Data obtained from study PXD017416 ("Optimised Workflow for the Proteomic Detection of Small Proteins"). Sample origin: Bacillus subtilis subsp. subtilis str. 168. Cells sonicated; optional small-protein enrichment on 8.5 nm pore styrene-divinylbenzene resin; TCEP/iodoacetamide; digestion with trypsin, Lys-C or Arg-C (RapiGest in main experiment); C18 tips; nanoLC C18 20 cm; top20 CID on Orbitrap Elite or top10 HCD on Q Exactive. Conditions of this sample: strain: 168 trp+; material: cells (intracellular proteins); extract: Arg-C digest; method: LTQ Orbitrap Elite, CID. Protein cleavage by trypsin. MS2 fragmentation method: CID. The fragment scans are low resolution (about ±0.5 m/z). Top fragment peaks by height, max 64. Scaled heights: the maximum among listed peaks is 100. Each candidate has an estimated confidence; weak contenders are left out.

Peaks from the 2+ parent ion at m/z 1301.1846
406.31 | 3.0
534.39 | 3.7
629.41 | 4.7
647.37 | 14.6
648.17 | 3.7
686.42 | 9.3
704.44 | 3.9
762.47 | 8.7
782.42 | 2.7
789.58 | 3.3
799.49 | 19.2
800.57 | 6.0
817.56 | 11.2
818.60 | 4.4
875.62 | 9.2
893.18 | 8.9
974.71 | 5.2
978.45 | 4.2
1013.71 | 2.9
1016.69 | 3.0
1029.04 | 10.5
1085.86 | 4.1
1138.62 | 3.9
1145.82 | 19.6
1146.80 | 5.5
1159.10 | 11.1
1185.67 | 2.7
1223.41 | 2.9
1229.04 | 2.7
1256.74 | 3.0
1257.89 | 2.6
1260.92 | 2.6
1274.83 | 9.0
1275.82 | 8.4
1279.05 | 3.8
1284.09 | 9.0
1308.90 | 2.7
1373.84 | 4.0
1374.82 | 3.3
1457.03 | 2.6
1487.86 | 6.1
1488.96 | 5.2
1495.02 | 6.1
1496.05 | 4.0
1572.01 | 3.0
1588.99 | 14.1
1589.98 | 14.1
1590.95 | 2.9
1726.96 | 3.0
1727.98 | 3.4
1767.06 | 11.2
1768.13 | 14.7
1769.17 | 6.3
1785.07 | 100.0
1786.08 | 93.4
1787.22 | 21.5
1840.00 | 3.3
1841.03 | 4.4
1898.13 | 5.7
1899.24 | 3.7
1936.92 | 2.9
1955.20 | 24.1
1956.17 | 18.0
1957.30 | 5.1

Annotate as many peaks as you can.
- y4, 406.31
- y5, 534.39
- b6 or y6, 647.37
- b7-H2O, 686.42
- b7, 704.44
- y7, 762.47
- a8, 789.58
- b8-H2O, 799.49
- b8, 817.56
- b8 13C, 818.60
- y8, 875.62
- y17²⁺, 893.18
- y9, 974.71
- b10, 1013.71
- y20²⁺, 1029.04
- y11, 1145.82
- y11 13C, 1146.80
- y22²⁺, 1159.10
- y23²⁺, 1223.41
- y12-H2O, 1256.74
- y12-H2O 13C, 1257.89
- y12, 1274.83
- y12 13C, 1275.82
- y13, 1373.84
- y13 13C, 1374.82
- b14, 1457.03
- y14, 1487.86
- y14 13C, 1488.96
- y15-NH3, 1572.01
- y15, 1588.99
- y15 13C, 1589.98
- b17, 1726.96
- b17 13C, 1727.98
- y17-H2O, 1767.06
- y17-NH3, 1768.13
- y17-NH3 13C, 1769.17
- y17, 1785.07
- y17 13C, 1786.08
- b18, 1840.00
- b18 13C, 1841.03
- y18, 1898.13
- y18 13C, 1899.24
- y19, 1955.20
- y19 13C, 1956.17

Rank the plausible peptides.
GVEFLTGLPVTNVEGNVIDLKDGSK [secure]